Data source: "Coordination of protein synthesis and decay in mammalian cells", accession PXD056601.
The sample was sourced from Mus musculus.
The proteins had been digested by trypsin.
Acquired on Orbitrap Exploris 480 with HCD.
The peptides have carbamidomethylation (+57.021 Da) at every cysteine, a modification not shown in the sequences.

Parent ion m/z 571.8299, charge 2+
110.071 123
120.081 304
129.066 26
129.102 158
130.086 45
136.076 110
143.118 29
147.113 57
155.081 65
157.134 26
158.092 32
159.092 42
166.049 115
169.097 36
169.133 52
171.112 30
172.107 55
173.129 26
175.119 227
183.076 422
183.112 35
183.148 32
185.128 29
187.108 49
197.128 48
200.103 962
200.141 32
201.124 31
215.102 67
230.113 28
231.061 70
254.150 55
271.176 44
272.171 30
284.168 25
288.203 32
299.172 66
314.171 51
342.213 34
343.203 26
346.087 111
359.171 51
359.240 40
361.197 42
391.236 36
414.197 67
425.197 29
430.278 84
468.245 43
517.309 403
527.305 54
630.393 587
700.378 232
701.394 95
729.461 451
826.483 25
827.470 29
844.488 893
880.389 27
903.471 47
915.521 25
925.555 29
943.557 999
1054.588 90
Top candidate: AQVDVLSAALR
Certainty: 99%
Modified residues: none
Formula: C49H87N15O16
Theoretical neutral mass: 1141.6455 Da
Matched intensity: 72%
Bond coverage: 9 of 10
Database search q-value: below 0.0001
Protein match: Serine/threonine-protein phosphatase 4 regulatory subunit 1 (Ppp4r1, Q8K2V1)
Residues: 526-536
Neutral mass: 1141.645 Da
Residues the ladder does not order: A1-Q2
Fragment annotation: internal AL-CO 157.134; y1-NH3 158.092; a2 172.107; internal LS-CO 173.129; y1 175.119; b2-NH3 183.076; internal LS-H2O 183.112; internal AL 185.128; internal VD-CO 187.108; b2 200.103; internal LS 201.124; internal VD 215.102; internal SAA 230.113; a3 271.176; y2 288.203; b3 299.172; internal VDV 314.171; y3-NH3 342.213; y3 359.240; b4 414.197; y4 430.278; y5 517.309; y10-H2O²⁺ 527.305; y6 630.393; y7 729.461; y8-H2O 826.483; y8 844.488; y9 943.557; y10-NH3 1054.588